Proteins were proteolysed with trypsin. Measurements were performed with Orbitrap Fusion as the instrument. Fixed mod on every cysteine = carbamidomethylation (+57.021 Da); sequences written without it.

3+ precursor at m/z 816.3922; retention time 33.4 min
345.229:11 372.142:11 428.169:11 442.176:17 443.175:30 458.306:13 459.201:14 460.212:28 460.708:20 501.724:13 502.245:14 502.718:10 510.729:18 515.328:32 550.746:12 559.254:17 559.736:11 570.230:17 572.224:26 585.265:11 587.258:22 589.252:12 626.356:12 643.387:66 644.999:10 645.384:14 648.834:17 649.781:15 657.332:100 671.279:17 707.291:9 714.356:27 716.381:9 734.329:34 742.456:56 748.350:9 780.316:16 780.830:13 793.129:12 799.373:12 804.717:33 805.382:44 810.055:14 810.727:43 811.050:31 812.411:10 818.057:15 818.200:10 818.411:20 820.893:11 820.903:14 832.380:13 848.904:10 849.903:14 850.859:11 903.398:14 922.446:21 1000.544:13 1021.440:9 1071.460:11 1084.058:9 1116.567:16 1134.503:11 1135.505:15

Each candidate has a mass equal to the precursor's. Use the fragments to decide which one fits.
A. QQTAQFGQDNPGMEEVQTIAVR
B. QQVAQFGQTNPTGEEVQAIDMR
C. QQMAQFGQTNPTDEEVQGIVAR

Option C. Matches (b and y ions) = 2 for A, 0 for B and 12 for C.

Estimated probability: 99%
Identified fragments: 345.229 is y3+ | 458.306 is y4+ | 515.328 is y5+ | 643.387 is y6+ | 742.456 is y7+ | 1000.544 is y9+ | 657.332 is y12++ | 714.356 is y13++ | 459.201 is b4+ | 587.258 is b5+ | 734.329 is b6+ | 1134.503 is b10+ | 626.356 is y6-NH3+ | 848.904 is y16-NH3++ | 922.446 is y17-NH3++ | 442.176 is b4-NH3+ | 570.230 is b5-NH3+ | 810.727 is parent-NH3+++ | 443.175 is int(PTDE)